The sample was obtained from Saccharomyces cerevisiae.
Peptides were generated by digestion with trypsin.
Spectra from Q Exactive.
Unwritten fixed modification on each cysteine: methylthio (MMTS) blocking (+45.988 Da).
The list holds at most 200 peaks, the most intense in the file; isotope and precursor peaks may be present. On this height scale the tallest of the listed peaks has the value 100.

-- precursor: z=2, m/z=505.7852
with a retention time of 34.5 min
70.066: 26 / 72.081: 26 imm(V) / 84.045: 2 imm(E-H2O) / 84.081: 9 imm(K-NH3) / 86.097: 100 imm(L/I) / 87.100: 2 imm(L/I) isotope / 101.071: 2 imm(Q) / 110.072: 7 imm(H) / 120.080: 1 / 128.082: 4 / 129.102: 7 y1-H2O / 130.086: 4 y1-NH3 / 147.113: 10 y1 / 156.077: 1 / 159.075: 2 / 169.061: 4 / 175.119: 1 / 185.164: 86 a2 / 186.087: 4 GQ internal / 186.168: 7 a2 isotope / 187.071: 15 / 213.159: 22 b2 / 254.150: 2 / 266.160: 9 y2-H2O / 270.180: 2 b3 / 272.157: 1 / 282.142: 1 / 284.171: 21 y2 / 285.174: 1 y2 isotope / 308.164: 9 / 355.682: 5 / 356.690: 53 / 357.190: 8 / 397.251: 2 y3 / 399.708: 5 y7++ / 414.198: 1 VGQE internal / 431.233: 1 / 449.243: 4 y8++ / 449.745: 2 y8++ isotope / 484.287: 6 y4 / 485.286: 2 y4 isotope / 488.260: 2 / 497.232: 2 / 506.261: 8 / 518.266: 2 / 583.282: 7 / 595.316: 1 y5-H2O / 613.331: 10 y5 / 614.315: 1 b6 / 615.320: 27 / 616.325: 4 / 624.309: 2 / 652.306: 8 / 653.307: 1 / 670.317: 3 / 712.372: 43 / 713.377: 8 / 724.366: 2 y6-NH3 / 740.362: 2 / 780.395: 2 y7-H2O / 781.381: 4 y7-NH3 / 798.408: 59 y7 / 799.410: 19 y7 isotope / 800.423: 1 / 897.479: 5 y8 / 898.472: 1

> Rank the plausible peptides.
LVGQESIHK (confidence 99%)
Probable second peptide in the scan: EGIPPSQQR [z=2] - 175.119 [y1], 187.071 [b2], 431.233 [y3], 518.266 [y4], 615.320 [y5], 712.372 [y6]